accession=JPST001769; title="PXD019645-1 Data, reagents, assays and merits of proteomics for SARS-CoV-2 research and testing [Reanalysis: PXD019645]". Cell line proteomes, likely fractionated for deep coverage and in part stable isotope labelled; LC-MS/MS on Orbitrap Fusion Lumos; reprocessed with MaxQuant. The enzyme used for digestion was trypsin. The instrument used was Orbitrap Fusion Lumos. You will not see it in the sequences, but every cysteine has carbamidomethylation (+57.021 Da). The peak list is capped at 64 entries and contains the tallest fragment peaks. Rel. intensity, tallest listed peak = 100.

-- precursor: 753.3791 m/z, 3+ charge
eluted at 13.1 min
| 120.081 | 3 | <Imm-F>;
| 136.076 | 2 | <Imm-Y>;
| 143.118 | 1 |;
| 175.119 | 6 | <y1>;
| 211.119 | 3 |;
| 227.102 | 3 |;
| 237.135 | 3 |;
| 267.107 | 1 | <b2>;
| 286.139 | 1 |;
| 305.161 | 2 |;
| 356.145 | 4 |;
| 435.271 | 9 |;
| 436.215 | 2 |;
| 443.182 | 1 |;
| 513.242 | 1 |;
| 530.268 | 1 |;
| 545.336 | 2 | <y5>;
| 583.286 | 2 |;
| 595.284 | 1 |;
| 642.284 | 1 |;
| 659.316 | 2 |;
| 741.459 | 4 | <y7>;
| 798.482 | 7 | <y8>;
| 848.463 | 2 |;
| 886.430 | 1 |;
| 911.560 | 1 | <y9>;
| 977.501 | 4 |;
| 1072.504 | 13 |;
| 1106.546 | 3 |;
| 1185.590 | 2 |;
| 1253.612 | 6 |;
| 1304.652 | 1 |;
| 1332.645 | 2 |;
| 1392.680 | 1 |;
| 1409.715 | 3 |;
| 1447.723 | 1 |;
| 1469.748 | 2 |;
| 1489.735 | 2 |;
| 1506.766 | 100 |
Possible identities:
1. EHQNYFGIDENLGPVAVSIR: 0.90
Elemental formula: C100H152N28O32; Precursor mass error: +1.2 ppm; Bond coverage: 6 of 19; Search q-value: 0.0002; Precursor neutral mass: 2257.115 Da